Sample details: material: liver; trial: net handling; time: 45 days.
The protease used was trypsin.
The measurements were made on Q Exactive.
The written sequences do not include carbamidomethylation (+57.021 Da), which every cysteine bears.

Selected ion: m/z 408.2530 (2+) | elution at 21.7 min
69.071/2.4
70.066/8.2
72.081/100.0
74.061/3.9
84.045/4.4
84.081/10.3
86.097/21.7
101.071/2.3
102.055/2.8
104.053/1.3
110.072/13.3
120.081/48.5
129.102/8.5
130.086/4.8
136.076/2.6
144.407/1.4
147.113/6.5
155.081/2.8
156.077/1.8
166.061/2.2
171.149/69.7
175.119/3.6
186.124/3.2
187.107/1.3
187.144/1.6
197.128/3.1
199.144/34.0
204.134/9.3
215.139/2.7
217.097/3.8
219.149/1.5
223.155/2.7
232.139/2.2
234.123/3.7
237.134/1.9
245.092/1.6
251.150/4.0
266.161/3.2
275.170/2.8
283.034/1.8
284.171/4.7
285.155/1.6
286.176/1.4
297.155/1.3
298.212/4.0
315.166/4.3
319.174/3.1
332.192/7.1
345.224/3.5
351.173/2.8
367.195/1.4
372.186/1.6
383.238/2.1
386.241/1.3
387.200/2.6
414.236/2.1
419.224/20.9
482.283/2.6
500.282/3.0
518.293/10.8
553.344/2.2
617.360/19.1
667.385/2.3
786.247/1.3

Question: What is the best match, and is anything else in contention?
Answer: {"VVVVSGAGK": "near certain, 99%"}

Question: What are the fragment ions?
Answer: Imm-V at 72.08, Imm-K-NH3 at 84.08, y1-H2O at 129.10, y1-NH3 at 130.09, y1 at 147.11, a2 at 171.15, y2-H2O at 186.12, y2-NH3 at 187.11, b2 at 199.14, y2 at 204.13, y3 at 275.17, internal VVS at 286.18, b3 at 298.21, y4-NH3 at 315.17, y4 at 332.19, y5 at 419.22, y6-H2O at 500.28, y6 at 518.29, y7 at 617.36

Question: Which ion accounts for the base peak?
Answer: The ion Imm-V gives the peak at m/z 72.081; it corresponds to the immonium ion of valine.

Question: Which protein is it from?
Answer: Delta(3,5)-Delta(2,4)-dienoyl-CoA isomerase, mitochondrial (ECH1, A0A671US24), residues 81 to 89.